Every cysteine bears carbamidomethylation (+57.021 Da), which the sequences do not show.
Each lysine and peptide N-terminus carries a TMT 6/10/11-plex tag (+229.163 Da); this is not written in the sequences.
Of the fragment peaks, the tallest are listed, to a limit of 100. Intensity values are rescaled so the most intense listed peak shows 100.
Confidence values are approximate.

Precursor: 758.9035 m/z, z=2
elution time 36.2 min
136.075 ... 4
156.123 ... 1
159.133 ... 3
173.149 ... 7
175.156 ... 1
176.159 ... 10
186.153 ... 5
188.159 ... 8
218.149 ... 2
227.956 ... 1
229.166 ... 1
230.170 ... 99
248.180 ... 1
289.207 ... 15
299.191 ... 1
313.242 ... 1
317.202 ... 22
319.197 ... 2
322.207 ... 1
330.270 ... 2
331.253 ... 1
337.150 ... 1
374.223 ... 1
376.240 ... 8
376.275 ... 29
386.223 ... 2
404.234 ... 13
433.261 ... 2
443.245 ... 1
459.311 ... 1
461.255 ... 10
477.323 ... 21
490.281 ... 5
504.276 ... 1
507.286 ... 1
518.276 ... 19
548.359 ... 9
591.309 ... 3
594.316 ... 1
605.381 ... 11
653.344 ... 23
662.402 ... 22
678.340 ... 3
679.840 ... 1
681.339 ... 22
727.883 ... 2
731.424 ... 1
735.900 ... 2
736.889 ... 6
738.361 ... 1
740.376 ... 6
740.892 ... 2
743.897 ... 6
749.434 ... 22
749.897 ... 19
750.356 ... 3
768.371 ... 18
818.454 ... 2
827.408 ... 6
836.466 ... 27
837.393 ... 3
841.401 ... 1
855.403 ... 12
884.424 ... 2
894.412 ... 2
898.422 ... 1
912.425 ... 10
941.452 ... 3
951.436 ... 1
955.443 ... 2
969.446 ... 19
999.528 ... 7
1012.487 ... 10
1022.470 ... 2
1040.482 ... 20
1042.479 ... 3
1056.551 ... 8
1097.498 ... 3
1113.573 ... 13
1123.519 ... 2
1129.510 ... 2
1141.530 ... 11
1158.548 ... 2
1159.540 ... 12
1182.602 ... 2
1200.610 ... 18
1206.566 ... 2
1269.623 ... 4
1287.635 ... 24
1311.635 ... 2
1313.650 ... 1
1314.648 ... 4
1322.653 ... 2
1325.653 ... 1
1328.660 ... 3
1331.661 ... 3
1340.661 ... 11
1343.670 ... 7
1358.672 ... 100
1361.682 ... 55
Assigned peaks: 376.275 y1 +K | 477.323 y2 +T | 548.359 y3 +A | 605.381 y4 +G | 662.402 y5 +G | 749.434 y6 +S | 836.466 y7 +S | 999.528 y8 +Y | 1056.551 y9 +G | 1113.573 y10 +G | 1200.610 y11 +S | 317.202 b1 +S | 404.234 b2 +S | 461.255 b3 +G | 518.276 b4 +G | 681.339 b5 +Y | 768.371 b6 +S | 855.403 b7 +S | 912.425 b8 +G | 969.446 b9 +G | 1040.482 b10 +A | 1141.530 b11 +T | 459.311 y2-H2O | 731.424 y6-H2O | 818.454 y7-H2O | 1182.602 y11-H2O | 386.223 b2-H2O | 443.245 b3-H2O | 750.356 b6-H2O | 837.393 b7-H2O | 894.412 b8-H2O | 951.436 b9-H2O | 1022.470 b10-H2O | 1123.519 b11-H2O | 289.207 a1 | 376.240 a2 | 433.261 a3 | 490.281 a4 | 653.344 a5 | 740.376 a6 | 827.408 a7 | 884.424 a8 | 941.452 a9 | 1012.487 a10 | 749.897 prec-H2O^2 | 136.075 Y immonium | 230.170 whole tag
ID: SSGGYSSGGATK (high, 99%)
Modified residues: only the fixed ones
Molecular formula: C58[13C]8H107N15[15N]2O23
Monoisotopic mass: 1515.7935 Da
Precursor mass error: -0.7 ppm
Bond coverage: 11 of 11
Measured neutral mass: 1515.792 Da
Order not fixed by the main ion series: none

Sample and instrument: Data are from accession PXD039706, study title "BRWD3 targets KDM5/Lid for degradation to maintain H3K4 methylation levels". Species sampled: Drosophila melanogaster. Sample conditions: material: embryos; time: 18-24 h after egg laying; extract: anti-HA immunoprecipitation; mixed conditions: BRWD3-HA IP and Oregon-R control IP, 3 replicates each. Digestion enzyme: trypsin. MS/MS on Orbitrap Fusion, fragmentation by HCD.